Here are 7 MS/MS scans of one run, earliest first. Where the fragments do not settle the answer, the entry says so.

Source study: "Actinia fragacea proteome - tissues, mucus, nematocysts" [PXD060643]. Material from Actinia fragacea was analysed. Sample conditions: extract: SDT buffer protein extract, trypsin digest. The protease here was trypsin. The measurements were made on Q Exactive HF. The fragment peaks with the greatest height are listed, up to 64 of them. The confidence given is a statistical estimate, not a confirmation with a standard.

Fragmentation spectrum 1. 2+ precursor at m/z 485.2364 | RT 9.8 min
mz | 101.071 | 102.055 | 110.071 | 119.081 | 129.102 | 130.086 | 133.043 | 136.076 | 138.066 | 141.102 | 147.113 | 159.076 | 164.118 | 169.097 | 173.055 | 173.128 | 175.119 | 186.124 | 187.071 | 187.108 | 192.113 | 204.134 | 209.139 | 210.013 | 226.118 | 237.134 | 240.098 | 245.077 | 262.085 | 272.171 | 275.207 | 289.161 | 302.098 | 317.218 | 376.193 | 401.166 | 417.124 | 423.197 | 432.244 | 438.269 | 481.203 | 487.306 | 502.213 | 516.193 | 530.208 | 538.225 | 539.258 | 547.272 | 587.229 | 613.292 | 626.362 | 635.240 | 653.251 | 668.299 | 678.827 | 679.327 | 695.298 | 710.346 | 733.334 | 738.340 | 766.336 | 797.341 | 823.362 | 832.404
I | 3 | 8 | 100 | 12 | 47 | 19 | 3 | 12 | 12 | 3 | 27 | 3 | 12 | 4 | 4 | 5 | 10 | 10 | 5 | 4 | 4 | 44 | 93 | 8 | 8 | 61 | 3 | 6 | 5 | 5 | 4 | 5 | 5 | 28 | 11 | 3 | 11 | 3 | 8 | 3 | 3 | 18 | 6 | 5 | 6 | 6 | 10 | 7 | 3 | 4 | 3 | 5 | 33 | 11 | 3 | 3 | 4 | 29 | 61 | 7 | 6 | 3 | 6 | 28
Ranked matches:
1. HVGEDDLGK 99%
Modifications: none | Bond coverage: 7 of 8 | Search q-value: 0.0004 | Precursor neutral mass: 968.458 Da | Residues the ladder does not order: G3-E4
Marked peaks:
- E immonium, 102.055
- H immonium, 110.071
- y1-H2O, 129.102
- y1-NH3, 130.086
- y1, 147.113
- internal GE-CO, 159.076
- y2-H2O, 186.124
- internal GE, 187.071
- y2-NH3, 187.108
- y2, 204.134
- a2, 209.139
- b2, 237.134
- internal ED, 245.077
- internal GED, 302.098
- y3, 317.218
- internal VGED, 401.166
- internal GEDD, 417.124
- b4, 423.197
- y4, 432.244
- b5, 538.225
- y5, 547.272
- b6-H2O, 635.240
- b6, 653.251
- y7, 733.334
- a7, 738.340
- b7, 766.336
- b8, 823.362
- y8, 832.404

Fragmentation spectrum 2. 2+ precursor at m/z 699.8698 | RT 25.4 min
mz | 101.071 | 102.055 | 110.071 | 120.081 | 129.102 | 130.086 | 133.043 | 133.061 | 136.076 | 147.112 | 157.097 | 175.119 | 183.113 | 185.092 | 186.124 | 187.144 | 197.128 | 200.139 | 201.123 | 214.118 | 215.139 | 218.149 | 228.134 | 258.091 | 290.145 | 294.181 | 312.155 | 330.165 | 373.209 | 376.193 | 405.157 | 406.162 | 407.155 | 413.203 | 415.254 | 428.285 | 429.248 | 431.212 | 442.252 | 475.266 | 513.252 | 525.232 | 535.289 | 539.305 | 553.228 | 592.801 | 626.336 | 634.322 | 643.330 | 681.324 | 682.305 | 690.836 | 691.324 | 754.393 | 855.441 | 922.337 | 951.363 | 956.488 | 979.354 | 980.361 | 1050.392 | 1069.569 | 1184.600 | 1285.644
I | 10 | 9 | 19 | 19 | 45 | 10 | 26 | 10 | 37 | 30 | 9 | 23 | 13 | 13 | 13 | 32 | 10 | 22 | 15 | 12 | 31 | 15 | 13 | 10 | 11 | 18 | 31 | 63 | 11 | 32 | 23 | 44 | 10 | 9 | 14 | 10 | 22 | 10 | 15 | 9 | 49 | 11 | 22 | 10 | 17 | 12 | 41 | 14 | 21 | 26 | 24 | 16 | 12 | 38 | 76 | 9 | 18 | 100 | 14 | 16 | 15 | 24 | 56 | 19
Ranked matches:
1. ITDLTTQLHNSR 99%
Modifications: none | Bond coverage: 10 of 11 | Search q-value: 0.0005 | Precursor neutral mass: 1397.725 Da | Residues the ladder does not order: N10-S11
Marked peaks:
- Q immonium, 101.071
- H immonium, 110.071
- y1, 175.119
- a2, 187.144
- b2-H2O, 197.128
- b2, 215.139
- b3-H2O, 312.155
- b3, 330.165
- y3, 376.193
- internal TDLT, 431.212
- y4, 513.252
- y9²⁺, 535.289
- y10²⁺, 592.801
- y5, 626.336
- y11-H2O²⁺, 634.322
- y11²⁺, 643.330
- y6, 754.393
- y7, 855.441
- y8, 956.488
- y9, 1069.569
- y10, 1184.600
- y11, 1285.644

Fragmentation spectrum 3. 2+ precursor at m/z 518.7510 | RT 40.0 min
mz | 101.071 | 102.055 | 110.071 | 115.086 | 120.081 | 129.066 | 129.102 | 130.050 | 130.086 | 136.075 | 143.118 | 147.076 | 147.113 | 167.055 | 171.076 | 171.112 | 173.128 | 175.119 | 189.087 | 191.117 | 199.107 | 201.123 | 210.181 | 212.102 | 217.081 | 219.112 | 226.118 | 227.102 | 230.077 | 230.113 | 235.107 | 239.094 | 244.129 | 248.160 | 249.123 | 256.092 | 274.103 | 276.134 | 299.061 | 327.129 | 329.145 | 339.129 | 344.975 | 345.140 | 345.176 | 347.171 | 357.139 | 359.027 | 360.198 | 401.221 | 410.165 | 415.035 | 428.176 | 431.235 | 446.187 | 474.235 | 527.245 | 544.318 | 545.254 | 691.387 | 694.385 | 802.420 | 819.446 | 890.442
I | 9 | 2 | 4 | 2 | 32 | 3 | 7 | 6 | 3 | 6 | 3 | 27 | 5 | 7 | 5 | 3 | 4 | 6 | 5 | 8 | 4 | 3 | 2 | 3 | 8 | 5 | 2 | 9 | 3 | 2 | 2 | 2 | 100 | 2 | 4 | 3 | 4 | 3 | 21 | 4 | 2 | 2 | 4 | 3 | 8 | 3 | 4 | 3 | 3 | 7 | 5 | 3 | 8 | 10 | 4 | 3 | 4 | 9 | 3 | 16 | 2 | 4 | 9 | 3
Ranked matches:
1. TDGTAVFTPQ 99%
Modifications: none | Bond coverage: 7 of 9 | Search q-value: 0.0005 | Precursor neutral mass: 1035.487 Da | Residues the ladder does not order: T1-D2, T4-A5
Marked peaks:
- Q immonium, 101.071
- F immonium, 120.081
- y1-H2O, 129.066
- y1-NH3, 130.050
- internal AV-CO, 143.118
- y1, 147.076
- internal AV, 171.112
- a2, 189.087
- internal TP, 199.107
- internal GTA-H2O, 212.102
- b2, 217.081
- y2-H2O, 226.118
- y2-NH3, 227.102
- internal GTA, 230.113
- y2, 244.129
- internal FT, 249.123
- b3-H2O, 256.092
- b3, 274.103
- internal DGTA, 345.140
- y3, 345.176
- b4-H2O, 357.139
- b5-H2O, 428.176
- b5, 446.187
- y4-H2O, 474.235
- b6-H2O, 527.245
- b6, 545.254

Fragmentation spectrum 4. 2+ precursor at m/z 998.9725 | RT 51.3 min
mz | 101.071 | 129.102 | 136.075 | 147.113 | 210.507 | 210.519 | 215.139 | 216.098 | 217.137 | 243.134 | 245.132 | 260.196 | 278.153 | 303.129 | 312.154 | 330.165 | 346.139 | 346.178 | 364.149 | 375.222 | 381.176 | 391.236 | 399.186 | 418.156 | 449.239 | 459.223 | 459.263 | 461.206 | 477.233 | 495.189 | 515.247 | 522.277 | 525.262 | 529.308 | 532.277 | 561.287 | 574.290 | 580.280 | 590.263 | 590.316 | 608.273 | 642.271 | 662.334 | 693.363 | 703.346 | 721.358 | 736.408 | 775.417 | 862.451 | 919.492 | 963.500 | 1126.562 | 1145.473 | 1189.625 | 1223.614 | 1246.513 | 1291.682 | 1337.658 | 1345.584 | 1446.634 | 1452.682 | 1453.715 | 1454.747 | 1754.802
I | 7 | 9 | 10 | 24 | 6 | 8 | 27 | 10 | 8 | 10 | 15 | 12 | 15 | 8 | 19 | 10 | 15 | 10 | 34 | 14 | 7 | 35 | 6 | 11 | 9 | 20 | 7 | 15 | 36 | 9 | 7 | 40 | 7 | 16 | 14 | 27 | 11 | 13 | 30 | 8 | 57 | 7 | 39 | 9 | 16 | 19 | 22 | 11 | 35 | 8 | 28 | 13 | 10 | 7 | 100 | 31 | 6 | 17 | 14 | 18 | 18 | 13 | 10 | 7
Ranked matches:
1. Q(+0.98)LSSQDNPYTSLTGEDIK 90%
Modifications: deamidation on Q1 | Bond coverage: 14 of 17 | Precursor neutral mass: 1995.930 Da | Residues the ladder does not order: Q1-L2, S4-Q5, G14-E15
Marked peaks:
- Q immonium, 101.071
- y1-H2O, 129.102
- Y immonium, 136.075
- y1, 147.113
- a2, 215.139
- b2, 243.134
- y2, 260.196
- internal SSQ, 303.129
- b3-H2O, 312.154
- b3, 330.165
- y3, 375.222
- b4-H2O, 399.186
- internal SSQD, 418.156
- y5, 561.287
- b6-H2O, 642.271
- y6, 662.334
- y7, 775.417
- y8, 862.451
- y9, 963.500
- y10, 1126.562
- y11, 1223.614
- y12, 1337.658
- y13, 1452.682
- y16, 1754.802

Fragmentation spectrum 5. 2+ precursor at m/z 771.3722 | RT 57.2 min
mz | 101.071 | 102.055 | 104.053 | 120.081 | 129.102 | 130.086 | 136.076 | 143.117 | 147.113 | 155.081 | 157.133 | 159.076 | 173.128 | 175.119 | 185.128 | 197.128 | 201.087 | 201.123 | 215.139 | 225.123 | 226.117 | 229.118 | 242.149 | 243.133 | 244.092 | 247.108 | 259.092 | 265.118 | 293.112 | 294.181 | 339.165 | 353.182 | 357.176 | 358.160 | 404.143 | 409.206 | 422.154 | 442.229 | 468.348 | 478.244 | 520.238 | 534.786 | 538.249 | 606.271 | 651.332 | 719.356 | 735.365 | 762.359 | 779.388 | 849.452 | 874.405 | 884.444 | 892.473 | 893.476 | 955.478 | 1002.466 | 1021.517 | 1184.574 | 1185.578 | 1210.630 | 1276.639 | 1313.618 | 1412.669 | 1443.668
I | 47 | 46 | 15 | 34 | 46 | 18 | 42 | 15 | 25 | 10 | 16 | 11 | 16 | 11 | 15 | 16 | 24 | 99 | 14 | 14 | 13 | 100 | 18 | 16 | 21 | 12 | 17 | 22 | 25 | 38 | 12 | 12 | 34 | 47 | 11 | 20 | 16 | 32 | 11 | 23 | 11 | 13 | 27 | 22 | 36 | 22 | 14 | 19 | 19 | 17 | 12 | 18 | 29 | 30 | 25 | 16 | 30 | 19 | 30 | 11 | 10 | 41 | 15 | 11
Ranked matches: not identified
Precursor neutral mass: 1540.730 Da

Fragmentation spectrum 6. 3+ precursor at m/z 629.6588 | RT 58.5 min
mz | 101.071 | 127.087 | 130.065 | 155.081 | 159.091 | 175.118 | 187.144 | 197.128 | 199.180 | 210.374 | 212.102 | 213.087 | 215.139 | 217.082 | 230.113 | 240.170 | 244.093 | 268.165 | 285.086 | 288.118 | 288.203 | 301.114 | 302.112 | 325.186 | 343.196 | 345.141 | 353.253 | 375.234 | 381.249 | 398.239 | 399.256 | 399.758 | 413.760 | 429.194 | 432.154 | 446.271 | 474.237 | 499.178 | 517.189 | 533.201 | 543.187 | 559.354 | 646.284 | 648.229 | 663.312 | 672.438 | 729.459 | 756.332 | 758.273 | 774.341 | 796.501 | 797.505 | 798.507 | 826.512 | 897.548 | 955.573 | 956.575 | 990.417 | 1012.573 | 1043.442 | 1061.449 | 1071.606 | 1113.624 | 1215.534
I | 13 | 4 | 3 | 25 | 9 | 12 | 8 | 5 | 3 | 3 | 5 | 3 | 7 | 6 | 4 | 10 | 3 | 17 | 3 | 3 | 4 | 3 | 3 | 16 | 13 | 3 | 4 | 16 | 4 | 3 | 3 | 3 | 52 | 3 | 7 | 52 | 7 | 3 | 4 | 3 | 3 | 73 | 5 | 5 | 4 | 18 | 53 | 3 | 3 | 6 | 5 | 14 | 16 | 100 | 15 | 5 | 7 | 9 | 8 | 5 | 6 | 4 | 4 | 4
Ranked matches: no confident match
Precursor neutral mass: 1885.955 Da

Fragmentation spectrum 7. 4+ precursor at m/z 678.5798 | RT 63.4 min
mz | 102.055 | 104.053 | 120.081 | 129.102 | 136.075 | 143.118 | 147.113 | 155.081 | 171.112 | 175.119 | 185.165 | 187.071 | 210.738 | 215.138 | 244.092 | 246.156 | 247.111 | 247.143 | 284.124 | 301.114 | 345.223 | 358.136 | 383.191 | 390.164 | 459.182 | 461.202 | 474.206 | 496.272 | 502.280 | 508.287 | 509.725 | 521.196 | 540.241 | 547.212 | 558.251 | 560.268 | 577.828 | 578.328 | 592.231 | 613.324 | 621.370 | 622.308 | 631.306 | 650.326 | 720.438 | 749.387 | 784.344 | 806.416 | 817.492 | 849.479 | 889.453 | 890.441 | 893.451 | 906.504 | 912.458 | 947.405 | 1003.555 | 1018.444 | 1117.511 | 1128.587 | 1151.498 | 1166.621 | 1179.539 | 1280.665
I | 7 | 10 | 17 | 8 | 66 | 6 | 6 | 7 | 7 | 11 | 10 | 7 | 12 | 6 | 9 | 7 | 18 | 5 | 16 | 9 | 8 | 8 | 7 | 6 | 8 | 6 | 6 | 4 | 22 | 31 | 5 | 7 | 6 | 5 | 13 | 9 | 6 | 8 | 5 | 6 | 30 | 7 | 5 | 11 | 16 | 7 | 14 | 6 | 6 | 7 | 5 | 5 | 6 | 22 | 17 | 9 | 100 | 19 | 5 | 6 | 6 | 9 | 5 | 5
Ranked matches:
1. ASN(+0.98)GQVPEYAVAGGENYPGEVLYVAR 85%
2. ASNGQ(+0.98)VPEYAVAGGENYPGEVLYVAR 5%
Too few site-determining ions to place the modification firmly.
Modifications: deamidation on N3 | Bond coverage: 17 of 25 | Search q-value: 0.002 | Precursor neutral mass: 2710.290 Da | Residues the ladder does not order: A1-Q5, P7-E8, A12-E15
Marked peaks under the best match:
- E immonium, 102.055
- Y immonium, 136.075
- internal AV-CO, 143.118
- internal PG, 155.081
- internal AV, 171.112
- y1, 175.119
- internal GE, 187.071
- internal EN, 244.092
- y2, 246.156
- internal PGE, 284.124
- internal N(+0.98)GQ, 301.114
- y3, 345.223
- internal GGEN, 358.136
- internal PGEV, 383.191
- internal PEY, 390.164
- b5, 459.182
- internal PEYA, 461.202
- internal PGEVL, 496.272
- y9²⁺, 502.280
- y4, 508.287
- b6-H2O, 540.241
- b6, 558.251
- internal PEYAV, 560.268
- y5, 621.370
- internal PEYAVA, 631.306
- y6, 720.438
- b8, 784.344
- y7, 849.479
- y8, 906.504
- b9, 947.405
- y9, 1003.555
- b10, 1018.444
- b11, 1117.511
- y10, 1166.621
- y11, 1280.665